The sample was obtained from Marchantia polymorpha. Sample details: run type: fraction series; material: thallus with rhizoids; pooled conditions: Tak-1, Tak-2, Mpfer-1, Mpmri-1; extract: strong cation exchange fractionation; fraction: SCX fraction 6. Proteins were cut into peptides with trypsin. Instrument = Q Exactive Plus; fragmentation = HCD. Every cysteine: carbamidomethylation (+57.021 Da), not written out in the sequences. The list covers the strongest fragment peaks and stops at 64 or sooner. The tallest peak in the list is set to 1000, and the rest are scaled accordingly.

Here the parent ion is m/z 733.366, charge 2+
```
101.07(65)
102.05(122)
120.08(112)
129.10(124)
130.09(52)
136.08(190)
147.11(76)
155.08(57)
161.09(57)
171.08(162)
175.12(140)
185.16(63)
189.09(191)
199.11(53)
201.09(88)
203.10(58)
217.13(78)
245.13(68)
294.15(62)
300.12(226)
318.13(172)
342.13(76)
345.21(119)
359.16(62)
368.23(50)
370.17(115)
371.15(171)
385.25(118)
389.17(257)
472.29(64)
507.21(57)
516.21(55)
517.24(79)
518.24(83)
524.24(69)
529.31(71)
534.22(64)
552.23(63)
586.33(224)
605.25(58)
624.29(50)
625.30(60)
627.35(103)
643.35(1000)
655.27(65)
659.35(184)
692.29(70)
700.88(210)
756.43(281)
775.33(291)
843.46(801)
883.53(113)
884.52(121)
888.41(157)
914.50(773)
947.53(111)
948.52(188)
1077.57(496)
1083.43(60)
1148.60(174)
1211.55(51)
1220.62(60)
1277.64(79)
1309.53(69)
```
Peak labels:
102.05,imm E
136.08,imm Y
161.09,a2
171.08,b2-18
175.12,y1
189.09,b2
201.09,int. EA
300.12,b3-18
318.13,b3
368.23,y3-17
371.15,b4-18
385.25,y3
389.17,b4
472.29,y4
524.24,a5
529.31,y5
534.22,b5-18
552.23,b5
586.33,y6
605.25,b6-18
643.35,y7
692.29,b7-18
756.43,y8
843.46,y9
914.50,y10
1077.57,y11
1148.60,y12
1277.64,y13
Candidate sequences:
1. STEAYASIGGGSPLR - confident, 99%
Mods: none
Chemical formula: C62H100N18O23
Calculated monoisotopic mass: 1464.7209 Da
Intensity explained: 65%
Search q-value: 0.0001
Precursor neutral mass: 1464.717 Da
Stretches of unproven order: S1-T2, P13-L14